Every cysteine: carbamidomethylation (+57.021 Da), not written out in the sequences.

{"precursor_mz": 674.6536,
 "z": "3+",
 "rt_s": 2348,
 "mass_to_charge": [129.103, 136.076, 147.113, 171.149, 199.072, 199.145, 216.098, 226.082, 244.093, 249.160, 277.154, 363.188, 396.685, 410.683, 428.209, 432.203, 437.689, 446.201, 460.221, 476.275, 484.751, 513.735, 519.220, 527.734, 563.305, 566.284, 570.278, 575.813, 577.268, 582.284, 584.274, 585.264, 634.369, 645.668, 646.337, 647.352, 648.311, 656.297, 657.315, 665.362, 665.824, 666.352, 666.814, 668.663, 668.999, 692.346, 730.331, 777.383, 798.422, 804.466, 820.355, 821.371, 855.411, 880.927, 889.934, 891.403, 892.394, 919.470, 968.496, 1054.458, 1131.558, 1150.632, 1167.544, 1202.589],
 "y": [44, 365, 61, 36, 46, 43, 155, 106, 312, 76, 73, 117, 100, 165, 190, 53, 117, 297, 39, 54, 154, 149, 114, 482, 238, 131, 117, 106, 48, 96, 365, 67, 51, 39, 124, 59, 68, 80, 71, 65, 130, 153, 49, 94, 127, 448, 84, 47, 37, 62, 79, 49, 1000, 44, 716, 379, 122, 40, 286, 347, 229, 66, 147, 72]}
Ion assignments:
y1 +K 147.113
y3 +SE 363.188
y4 +L 476.275
y5 +S 563.305
y6 +E 692.346
y7 +Y 855.411
y7^2 428.209
y8 +L 968.496
y8^2 484.751
y9 +Y 1131.558
y9^2 566.284
y10 +A 1202.589
y15^2 889.934
b2 +NE 244.093
b7 820.355
b7^2 410.683
b8 +A 891.403
b8^2 446.201
b9 +Y 1054.458
b9^2 527.734
b10 +L 1167.544
b10^2 584.274
b12^2 +YE 730.331
y1-18 129.103
y15-18^2 880.927
b2-18 226.082
b8-17^2 437.689
b9-17^2 519.220
a2 216.098
int. YL-28 249.160
int. YL 277.154
int. PEHNVA 648.311
immonium Y 136.076
Sequence: NEPEHNVAYLYESLSEK
Conf.: very strong
Mods: none
Elemental formula: C89H132N22O32
Error: +0.6 ppm
Matched intensity: 76%
Observed mass: 2020.939 Da
Order not fixed by the main ion series: N1-E2, P3-V7, S15-E16

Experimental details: Sample conditions: run type: standard. Fragmentation: HCD. Material: synthetic peptides.